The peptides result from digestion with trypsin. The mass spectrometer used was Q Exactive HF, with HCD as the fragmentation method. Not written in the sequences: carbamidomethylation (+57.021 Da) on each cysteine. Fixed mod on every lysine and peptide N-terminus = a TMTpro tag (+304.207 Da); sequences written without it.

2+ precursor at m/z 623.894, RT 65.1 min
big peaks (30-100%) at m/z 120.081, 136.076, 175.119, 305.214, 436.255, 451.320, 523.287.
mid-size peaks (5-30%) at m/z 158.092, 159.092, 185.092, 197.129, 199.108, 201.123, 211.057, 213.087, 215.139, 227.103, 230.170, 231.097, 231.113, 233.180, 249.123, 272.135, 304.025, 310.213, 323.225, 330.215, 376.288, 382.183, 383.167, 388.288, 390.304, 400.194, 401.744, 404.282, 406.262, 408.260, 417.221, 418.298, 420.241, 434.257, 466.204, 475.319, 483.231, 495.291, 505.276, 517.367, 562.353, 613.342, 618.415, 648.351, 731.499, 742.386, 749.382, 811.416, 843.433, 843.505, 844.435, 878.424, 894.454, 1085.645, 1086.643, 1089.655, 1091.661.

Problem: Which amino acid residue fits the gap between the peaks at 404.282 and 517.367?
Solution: The step is 113.085; leucine or isoleucine (L/I) has residue mass 113.084 and matches it.

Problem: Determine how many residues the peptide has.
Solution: 8 residues long.

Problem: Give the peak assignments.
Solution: y1 (175.119), y3 (417.221), y7 (843.505), b1 (404.282), b2 (517.367), b3 (618.415), b4 (731.499), y1-NH3 (158.092), y2-NH3 (272.135), y3-NH3 (400.194), a1 (376.288), cleaved tag (305.214)

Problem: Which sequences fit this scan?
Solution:
1. VITLVQNR (prob. 0.99)

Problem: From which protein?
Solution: Dolichyl-phosphate beta-glucosyltransferase (Alg5, A6JVD5), residues 134 to 141.

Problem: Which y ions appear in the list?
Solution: y1, y3 and y7.

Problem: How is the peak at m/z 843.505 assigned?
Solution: Peak m/z 843.505 -> y7: the last 7 residues (ITLVQNR), charge 1+.

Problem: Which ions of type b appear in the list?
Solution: b1, b2, b3 and b4.